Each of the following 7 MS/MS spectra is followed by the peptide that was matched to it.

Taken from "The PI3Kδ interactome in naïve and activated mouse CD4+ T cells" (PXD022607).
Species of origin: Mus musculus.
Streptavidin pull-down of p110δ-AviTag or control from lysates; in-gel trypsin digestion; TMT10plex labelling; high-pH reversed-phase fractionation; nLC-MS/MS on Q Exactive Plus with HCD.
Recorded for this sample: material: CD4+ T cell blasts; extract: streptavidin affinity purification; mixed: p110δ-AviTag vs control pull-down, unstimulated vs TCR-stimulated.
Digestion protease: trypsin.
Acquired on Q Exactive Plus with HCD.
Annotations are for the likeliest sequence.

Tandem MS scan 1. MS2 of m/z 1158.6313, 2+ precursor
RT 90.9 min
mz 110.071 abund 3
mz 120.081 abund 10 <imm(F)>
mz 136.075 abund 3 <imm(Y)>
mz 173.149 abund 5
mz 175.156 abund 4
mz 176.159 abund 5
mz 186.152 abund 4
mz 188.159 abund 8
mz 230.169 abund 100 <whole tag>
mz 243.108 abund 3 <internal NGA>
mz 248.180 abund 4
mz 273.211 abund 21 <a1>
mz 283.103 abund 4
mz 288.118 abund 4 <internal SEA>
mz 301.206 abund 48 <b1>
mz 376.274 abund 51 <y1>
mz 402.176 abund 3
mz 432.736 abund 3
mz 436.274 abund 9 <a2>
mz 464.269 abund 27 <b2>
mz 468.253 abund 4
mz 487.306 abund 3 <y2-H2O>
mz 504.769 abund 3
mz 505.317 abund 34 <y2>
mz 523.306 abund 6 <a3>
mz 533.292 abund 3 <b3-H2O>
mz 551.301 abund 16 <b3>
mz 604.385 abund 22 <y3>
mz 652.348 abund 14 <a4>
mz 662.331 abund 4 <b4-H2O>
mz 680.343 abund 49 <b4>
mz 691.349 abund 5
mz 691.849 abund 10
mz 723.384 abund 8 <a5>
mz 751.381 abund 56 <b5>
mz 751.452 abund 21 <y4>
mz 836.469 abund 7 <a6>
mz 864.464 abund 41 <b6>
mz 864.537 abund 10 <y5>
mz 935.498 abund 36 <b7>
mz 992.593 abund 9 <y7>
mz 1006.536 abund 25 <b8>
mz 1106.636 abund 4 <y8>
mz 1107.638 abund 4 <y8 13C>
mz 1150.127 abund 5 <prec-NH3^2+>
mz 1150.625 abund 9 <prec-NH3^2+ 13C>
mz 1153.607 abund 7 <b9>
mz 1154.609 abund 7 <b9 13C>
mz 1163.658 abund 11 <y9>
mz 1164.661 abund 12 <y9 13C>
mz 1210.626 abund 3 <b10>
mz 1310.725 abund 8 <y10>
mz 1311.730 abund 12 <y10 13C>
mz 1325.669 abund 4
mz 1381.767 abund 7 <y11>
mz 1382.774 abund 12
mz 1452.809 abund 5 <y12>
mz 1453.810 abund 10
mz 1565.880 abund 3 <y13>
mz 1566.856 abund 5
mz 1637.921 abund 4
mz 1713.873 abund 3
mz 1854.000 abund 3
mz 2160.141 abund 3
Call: (tmt)-AYSEALAAFGNGALFVEK(tmt) (prob. 99%)
PTMs: a TMT 6/10/11-plex tag on the N-terminus and a TMT 6/10/11-plex tag on K18
Calculated monoisotopic mass: 2315.2567 Da
Order not shown by the fragments: G12-A13

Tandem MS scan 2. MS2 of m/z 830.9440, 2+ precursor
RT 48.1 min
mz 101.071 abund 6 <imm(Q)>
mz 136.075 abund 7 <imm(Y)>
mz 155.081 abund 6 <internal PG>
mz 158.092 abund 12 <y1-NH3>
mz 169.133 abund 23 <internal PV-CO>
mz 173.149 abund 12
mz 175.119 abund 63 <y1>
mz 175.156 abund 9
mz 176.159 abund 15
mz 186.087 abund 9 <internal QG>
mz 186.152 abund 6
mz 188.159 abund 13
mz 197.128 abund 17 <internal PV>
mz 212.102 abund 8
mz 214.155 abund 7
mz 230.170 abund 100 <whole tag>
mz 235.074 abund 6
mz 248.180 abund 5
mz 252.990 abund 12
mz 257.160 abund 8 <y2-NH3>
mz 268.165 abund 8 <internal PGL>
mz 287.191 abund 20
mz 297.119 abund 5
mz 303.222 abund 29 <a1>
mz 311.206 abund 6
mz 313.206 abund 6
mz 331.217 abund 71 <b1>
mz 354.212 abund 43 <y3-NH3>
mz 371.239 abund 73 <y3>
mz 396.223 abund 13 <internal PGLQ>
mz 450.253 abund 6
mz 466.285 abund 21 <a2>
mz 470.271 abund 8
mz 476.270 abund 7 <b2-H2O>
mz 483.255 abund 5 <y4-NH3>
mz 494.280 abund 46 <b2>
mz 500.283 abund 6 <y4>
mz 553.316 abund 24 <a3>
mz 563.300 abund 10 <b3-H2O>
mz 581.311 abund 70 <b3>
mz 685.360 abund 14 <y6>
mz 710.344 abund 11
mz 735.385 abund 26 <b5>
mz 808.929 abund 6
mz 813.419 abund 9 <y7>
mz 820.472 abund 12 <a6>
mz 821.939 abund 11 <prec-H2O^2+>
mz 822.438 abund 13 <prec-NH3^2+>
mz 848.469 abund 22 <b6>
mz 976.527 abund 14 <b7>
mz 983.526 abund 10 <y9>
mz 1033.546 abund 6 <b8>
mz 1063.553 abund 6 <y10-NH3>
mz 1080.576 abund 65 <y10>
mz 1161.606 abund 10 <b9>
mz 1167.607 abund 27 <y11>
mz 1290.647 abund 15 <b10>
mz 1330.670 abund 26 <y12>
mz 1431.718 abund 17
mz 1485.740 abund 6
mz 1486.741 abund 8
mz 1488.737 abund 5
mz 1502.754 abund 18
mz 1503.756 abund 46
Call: (tmt)-TYSPGLQGQEPVR (prob. 99%)
PTMs: a TMT 6/10/11-plex tag on the N-terminus
Calculated monoisotopic mass: 1659.8783 Da
Protein: E3 ubiquitin-protein ligase RNF213 (Rnf213, E9Q555)
Species: Mus musculus
Order not shown by the fragments: P11-V12

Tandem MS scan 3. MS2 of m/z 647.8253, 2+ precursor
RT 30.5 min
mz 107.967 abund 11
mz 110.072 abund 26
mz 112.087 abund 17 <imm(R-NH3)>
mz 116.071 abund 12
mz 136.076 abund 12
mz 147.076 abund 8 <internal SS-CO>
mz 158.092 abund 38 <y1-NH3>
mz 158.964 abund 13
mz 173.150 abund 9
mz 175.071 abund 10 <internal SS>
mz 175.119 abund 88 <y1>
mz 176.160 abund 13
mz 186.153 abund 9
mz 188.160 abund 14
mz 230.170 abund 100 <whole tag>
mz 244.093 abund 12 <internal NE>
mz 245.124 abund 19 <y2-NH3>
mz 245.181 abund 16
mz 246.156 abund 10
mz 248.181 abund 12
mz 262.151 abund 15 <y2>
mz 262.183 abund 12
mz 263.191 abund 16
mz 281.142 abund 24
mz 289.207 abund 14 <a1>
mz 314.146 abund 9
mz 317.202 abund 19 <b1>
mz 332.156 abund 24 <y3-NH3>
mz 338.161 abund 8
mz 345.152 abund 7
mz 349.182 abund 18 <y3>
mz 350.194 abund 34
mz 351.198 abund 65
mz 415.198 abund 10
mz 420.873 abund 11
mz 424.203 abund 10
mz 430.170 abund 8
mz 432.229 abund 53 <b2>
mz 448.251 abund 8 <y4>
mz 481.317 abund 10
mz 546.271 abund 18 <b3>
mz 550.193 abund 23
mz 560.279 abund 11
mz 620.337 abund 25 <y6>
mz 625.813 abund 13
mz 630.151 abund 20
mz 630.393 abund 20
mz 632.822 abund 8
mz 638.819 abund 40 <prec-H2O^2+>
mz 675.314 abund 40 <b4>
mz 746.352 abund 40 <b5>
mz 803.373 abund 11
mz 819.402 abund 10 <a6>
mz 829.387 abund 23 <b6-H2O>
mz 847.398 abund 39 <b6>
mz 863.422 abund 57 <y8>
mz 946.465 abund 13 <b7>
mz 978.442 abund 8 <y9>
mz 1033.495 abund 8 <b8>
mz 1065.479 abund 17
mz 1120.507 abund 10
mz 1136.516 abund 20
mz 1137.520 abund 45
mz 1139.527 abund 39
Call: (tmt)-SDNEATVSSR (prob. 99%)
PTMs: a TMT 6/10/11-plex tag on the N-terminus
Calculated monoisotopic mass: 1293.6364 Da
Protein: 5'-3' exoribonuclease 1 (Xrn1, P97789)
Species: Mus musculus
Order not shown by the fragments: none

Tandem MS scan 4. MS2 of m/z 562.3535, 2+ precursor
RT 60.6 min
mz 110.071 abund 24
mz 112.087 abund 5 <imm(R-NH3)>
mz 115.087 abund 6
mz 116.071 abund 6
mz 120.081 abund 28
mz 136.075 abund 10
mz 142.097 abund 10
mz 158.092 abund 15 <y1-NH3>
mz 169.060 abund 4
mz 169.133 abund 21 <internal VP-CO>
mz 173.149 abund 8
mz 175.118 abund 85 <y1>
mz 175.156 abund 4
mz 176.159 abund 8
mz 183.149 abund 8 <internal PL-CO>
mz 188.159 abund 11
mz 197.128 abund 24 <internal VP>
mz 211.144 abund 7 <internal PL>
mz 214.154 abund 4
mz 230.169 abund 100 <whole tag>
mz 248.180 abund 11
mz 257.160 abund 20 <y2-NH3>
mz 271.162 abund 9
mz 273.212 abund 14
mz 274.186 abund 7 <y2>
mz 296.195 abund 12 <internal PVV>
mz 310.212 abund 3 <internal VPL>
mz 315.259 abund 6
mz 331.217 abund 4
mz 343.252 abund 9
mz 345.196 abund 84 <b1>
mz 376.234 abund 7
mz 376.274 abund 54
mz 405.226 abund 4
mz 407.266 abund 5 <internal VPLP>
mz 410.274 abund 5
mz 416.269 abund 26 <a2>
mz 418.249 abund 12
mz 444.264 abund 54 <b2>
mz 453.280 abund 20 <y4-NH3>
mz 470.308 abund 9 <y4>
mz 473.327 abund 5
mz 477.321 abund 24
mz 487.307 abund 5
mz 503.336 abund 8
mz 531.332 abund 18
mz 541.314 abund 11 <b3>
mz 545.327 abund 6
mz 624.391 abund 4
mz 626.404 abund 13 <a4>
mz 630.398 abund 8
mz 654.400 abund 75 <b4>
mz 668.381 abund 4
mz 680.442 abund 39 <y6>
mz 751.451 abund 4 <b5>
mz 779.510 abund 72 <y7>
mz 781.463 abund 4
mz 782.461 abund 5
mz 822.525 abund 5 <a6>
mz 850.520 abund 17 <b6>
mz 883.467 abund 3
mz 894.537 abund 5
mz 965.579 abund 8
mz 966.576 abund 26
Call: (tmt)-DVPLPVVR (prob. 99%)
PTMs: a TMT 6/10/11-plex tag on the N-terminus
Calculated monoisotopic mass: 1122.6964 Da
Protein: Protein polybromo-1 (Pbrm1, Q8BSQ9)
Species: Mus musculus
Order not shown by the fragments: none

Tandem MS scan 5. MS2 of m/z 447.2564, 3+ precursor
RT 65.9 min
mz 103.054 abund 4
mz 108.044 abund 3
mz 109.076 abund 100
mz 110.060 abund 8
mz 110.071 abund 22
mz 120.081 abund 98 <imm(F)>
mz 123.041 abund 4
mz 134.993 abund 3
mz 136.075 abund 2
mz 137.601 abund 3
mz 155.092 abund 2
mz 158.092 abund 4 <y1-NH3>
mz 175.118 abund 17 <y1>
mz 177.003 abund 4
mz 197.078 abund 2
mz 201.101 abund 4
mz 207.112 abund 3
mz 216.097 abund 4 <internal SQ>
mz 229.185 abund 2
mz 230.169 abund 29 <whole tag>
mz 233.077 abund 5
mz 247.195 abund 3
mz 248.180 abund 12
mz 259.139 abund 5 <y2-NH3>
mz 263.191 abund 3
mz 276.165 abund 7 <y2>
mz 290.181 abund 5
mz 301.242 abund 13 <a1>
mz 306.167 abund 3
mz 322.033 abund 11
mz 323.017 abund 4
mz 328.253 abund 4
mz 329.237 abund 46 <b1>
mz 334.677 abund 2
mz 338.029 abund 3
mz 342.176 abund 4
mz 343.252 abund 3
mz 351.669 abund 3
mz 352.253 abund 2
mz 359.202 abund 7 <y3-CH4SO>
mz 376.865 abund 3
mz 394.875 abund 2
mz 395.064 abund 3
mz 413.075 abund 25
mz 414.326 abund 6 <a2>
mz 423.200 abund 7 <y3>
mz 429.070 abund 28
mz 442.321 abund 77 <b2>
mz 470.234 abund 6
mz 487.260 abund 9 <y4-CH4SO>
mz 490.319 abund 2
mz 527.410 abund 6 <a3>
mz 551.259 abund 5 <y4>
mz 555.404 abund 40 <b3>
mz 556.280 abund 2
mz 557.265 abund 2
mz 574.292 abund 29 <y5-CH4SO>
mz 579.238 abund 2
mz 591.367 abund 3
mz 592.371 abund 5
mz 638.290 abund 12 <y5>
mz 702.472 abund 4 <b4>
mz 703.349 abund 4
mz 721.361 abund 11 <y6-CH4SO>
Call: (tmt)-VLIFSQM(ox)TR (prob. 99%)
PTMs: a TMT 6/10/11-plex tag on the N-terminus and oxidation on M7
Calculated monoisotopic mass: 1338.7532 Da
Order not shown by the fragments: none

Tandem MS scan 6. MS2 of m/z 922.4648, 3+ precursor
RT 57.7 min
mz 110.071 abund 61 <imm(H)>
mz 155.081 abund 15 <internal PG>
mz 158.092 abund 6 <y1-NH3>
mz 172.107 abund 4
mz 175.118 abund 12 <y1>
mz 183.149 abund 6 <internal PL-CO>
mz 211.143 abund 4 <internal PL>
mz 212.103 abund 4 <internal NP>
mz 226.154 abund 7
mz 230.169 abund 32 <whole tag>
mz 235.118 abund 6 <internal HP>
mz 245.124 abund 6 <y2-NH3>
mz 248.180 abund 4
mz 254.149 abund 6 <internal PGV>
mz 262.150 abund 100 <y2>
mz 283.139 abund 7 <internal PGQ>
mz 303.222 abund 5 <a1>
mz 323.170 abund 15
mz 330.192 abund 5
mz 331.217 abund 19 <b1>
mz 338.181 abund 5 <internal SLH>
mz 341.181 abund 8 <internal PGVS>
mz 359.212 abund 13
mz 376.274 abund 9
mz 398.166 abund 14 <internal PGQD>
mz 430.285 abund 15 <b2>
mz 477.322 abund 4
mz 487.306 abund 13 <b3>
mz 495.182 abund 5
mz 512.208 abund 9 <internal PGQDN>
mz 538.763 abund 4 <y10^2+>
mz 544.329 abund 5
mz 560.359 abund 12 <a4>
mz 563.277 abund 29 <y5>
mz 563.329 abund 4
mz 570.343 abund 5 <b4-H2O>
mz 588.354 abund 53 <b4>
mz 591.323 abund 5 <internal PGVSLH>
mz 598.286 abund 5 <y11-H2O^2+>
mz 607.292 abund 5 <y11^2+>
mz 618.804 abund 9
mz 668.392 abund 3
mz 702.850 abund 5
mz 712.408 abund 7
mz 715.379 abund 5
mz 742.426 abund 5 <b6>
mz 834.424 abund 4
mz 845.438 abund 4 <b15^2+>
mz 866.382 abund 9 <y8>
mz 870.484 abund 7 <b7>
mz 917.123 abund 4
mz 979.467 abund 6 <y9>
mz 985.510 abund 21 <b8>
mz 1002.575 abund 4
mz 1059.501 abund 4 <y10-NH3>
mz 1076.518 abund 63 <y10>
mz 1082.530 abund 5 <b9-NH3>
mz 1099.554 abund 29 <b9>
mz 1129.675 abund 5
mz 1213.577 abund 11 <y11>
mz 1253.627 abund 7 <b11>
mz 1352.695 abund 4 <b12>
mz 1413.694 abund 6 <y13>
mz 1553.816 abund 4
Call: (tmt)-TVGTPGQDNPGVSLHPLSTDSVDSR (prob. 99%)
PTMs: a TMT 6/10/11-plex tag on the N-terminus
Calculated monoisotopic mass: 2764.3831 Da
Protein: Rho guanine nucleotide exchange factor 1 (Arhgef1, Q61210)
Species: Mus musculus
Order not shown by the fragments: P5-G6, P10-G11, S13-L14, S18-D20, S21-D23

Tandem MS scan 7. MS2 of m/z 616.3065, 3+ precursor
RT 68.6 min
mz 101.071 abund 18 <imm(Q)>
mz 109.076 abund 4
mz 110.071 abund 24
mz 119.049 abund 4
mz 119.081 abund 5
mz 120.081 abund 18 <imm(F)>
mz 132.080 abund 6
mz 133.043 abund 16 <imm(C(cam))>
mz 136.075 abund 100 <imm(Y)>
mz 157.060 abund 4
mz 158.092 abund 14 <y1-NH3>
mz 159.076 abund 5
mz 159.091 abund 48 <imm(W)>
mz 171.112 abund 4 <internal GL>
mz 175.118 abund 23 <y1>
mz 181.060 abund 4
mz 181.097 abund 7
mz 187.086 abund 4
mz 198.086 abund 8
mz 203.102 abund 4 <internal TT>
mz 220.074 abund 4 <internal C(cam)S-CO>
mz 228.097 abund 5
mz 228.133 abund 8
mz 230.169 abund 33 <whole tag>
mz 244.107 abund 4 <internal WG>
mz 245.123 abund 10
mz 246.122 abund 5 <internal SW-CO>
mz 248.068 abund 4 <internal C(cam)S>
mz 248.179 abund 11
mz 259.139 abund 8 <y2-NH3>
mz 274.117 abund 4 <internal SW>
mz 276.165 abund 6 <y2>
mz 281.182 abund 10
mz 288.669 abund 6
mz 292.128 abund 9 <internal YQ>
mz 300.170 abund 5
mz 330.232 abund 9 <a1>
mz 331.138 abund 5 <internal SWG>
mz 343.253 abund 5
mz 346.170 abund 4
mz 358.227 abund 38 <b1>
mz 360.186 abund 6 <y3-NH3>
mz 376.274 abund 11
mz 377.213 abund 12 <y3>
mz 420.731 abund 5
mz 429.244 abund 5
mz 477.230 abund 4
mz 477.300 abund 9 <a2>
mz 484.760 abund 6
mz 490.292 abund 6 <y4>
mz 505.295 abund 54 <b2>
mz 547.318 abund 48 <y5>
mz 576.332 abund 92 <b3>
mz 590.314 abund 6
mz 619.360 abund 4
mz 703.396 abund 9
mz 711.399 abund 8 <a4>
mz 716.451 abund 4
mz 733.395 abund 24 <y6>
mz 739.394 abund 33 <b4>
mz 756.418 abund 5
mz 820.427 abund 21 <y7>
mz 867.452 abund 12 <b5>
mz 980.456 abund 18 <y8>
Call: (tmt)-QFAYQC(cam)SWGLTTR (prob. 99%)
PTMs: a TMT 6/10/11-plex tag on the N-terminus and carbamidomethylation on C6
Calculated monoisotopic mass: 1845.9035 Da
Protein: Bifunctional glutamate/proline--tRNA ligase (Eprs1, Q8CGC7)
Species: Mus musculus
Order not shown by the fragments: none